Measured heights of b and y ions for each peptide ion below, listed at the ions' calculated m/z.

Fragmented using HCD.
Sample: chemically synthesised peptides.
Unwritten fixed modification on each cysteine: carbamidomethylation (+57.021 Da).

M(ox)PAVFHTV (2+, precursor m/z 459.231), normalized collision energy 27
110.071	26	immonium H
118.086	7	y1
219.134	88	y2
245.095	75	b2
252.134	14	y4++
316.133	48	b3
350.168	64	b6++
356.193	48	y3
385.713	73	y7++
400.692	90	b7++
415.201	25	b4
503.261	100	y4
562.269	27	b5
602.330	57	y5
673.367	91	y6
699.328	39	b6
770.420	92	y7
800.376	3	b7

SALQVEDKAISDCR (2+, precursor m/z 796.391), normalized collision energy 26
159.076	5	b2
175.119	5	y1
272.160	15	b3
335.150	100	y2
400.219	26	b4
450.177	4	y3
499.287	16	b5
537.209	27	y4
596.785	12	y10++
628.330	7	b6
650.293	18	y5
660.814	28	y11++
717.356	45	y12++
721.330	31	y6
743.357	16	b7
752.875	7	y13++
849.425	39	y7
871.452	4	b8
942.489	18	b9
964.452	26	y8
1055.573	18	b10
1093.494	60	y9
1142.605	3	b11
1192.563	41	y10
1257.632	60	b12
1320.621	11	y11
1417.663	2	b13
1433.705	2	y12

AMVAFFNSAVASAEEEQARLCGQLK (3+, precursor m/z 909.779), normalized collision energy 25
147.113	2	y1
203.085	63	b2
260.197	2	y2
302.153	61	b3
303.157	8	y5++
373.190	42	b4
445.277	2	y4
520.259	21	b5
605.308	2	y5
666.340	4	y11++
667.327	10	b6
730.862	3	y12++
766.380	4	y13++
809.896	18	y14++
845.415	31	y15++
868.402	3	b8
894.949	33	y16++
930.468	31	y17++
939.439	3	b9
973.984	40	y18++
1031.005	83	y19++
1104.539	100	y20++
1178.073	83	y21++
1213.592	67	y22++
1263.126	17	y23++
1460.716	3	y12

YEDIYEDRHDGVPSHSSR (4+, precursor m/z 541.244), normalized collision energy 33
175.119	5	y1
243.625	16	y4++
262.151	1	y2
287.141	8	y5++
293.113	24	b2
335.667	69	y6++
349.183	16	y3
408.140	24	b3
412.206	1	y11+++
413.712	3	y8++
486.242	15	y4
493.563	1	y13+++
521.224	1	b4
539.755	1	y10++
542.733	1	b8++
547.917	12	y14+++
573.274	22	y5
585.612	4	y15+++
617.805	11	y11++
623.954	10	y16+++
666.968	5	y17+++
670.327	100	y6
675.319	13	y12++
684.288	1	b5
697.286	4	b11++
739.840	21	y13++
746.821	2	b12++
769.395	1	y7
821.372	57	y14++
826.417	13	y8
877.914	6	y15++
935.427	1	y16++
941.444	6	y9
1078.502	1	y10

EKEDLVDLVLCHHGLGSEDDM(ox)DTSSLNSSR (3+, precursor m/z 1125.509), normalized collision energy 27
175.119	40	y1
258.145	22	b2
262.151	11	y2
349.183	22	y3
387.187	27	b3
502.214	28	b4
615.298	39	b5
714.367	33	b6
794.893	29	b13++
823.404	21	b14++
829.394	59	b7
851.422	56	y8
908.457	29	b16++
962.403	54	y18++
1030.932	35	y19++
1041.546	43	b9
1074.007	54	b19++
1110.948	67	y20++
1113.484	57	y10
1154.630	24	b10
1167.490	100	y21++
1217.024	59	y22++
1228.511	33	y11
1273.566	72	y23++
1331.079	56	y24++
1380.614	37	y25++
1437.156	31	y26++
1451.720	21	b12
1786.740	24	y17

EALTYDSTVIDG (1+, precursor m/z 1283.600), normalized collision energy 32
201.087	100	b2
314.171	96	b3
415.219	99	b4
578.282	34	b5
693.309	71	b6

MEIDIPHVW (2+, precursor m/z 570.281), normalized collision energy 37
205.097	10	y1
261.090	100	b2
304.166	13	y2
374.174	4	b3
418.702	1	b7++
441.224	29	y3
489.201	10	b4
538.277	100	y4
602.285	2	b5
651.361	13	y5
766.388	12	y6
836.397	1	b7
879.472	10	y7
1008.515	4	y8

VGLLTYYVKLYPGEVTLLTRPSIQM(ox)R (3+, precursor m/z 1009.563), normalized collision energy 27
175.119	10	y1
270.181	30	b3
383.265	6	b4
484.313	10	b5
647.376	20	b6
747.382	9	y6
810.440	25	b7
848.471	9	b15++
857.469	65	y15++
909.508	23	b8
939.001	89	y16++
955.537	6	b17++
995.543	100	y17++
1037.603	10	b9
1059.591	77	y18++
1109.125	46	y19++
1150.687	39	b10
1190.656	45	y20++
1272.188	18	y21++
1313.750	15	b11
1322.712	16	y22++

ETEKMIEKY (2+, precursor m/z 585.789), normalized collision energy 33
182.081	62	y1
231.098	20	b2
310.176	100	y2
342.175	1	y5++
360.140	7	b3
406.223	9	y6++
439.219	26	y3
470.744	5	y7++
488.235	14	b4
495.252	41	b8++
521.268	19	y8++
552.303	16	y4
619.276	34	b5
683.343	24	y5
732.360	25	b6
811.438	20	y6
861.402	19	b7
940.481	16	y7
989.497	7	b8
1041.529	4	y8

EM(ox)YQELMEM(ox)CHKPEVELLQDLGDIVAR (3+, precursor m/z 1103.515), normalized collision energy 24
175.119	34	y1
246.156	24	y2
277.085	49	b2
458.309	48	y4
568.207	20	b4
630.357	57	y6
697.250	27	b5
743.441	81	y7
810.334	20	b6
858.468	69	y8
898.002	42	y16++
984.404	17	b15++
986.527	100	y9
1046.546	22	y18++
1048.925	18	b16++
1099.611	67	y10
1120.064	16	y19++
1162.009	23	b18++
1184.585	22	y20++
1212.695	34	y11
1250.106	44	y21++
1283.552	21	b20++
1306.648	30	y22++
1341.737	29	y12
1371.169	18	y23++
1435.198	18	y24++
1666.901	47	y15

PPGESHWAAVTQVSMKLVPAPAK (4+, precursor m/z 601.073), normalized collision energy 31
147.113	57	y1
242.150	20	y5++
303.138	20	b6++
315.203	61	y3
381.177	10	b4
396.177	50	b7++
412.274	9	y8++
431.696	61	b8++
467.214	63	b9++
468.209	11	b5
483.293	86	y5
516.749	14	b10++
567.272	12	b11++
582.361	22	y6
605.268	100	b6
607.310	22	b17+++
631.302	27	b12++
640.333	14	b18+++
674.372	13	y19+++
680.836	16	b13++
685.397	39	y13++
695.445	24	y7
734.931	32	y14++
736.393	22	y21+++
752.393	11	b22+++
768.744	95	y22+++
770.450	57	y15++
805.969	47	y16++
1041.613	19	y10

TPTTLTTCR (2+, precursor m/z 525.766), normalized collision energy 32
175.119	14	y1
199.108	95	b2
300.155	20	b3
325.668	3	y5++
335.150	11	y2
376.192	3	y6++
401.203	8	b4
426.716	3	y7++
436.197	21	y3
475.242	100	y8++
514.287	8	b5
537.245	84	y4
650.329	73	y5
751.377	81	y6
876.413	30	b8
949.477	9	y8

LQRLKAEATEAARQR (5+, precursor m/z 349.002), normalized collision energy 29
175.119	18	y1
199.629	1	b3++
201.122	2	y5+++
230.143	3	y3++
242.150	3	b2
265.662	16	y4++
277.819	2	y7+++
280.508	1	b7+++
301.180	99	y5++
303.178	10	y2
304.187	2	b8+++
320.219	2	b5++
337.870	1	b9+++
355.737	8	b6++
365.701	100	y6++
398.251	12	b3
410.890	1	y11+++
416.225	40	y7++
420.259	10	b7++
451.744	24	y8++
455.777	10	b8++
459.279	1	y3
506.301	1	b9++
511.335	6	b4
516.265	11	y9++
530.316	1	y4
551.784	9	y10++
601.353	1	y5
639.430	4	b5
710.467	4	b6
730.395	1	y6
839.510	1	b7

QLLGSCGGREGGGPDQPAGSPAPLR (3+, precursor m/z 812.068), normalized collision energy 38
175.119	32	y1
242.150	27	b2
277.176	2	y5++
288.203	2	y2
355.234	15	b3
385.256	21	y3
433.248	2	y9++
456.293	6	y4
553.346	50	y5
640.378	12	y6
697.399	43	y7
768.436	34	y8
859.932	3	y18++
865.489	100	y9
888.443	6	y19++
968.458	8	y20++
993.548	46	y10
1011.974	6	y21++
1025.474	1	b22++
1040.485	26	y22++
1097.027	29	y23++
1108.575	2	y11
1205.627	4	y12
1262.649	3	y13
1319.670	2	y14
1376.692	6	y15
1441.649	6	b15
1505.734	2	y16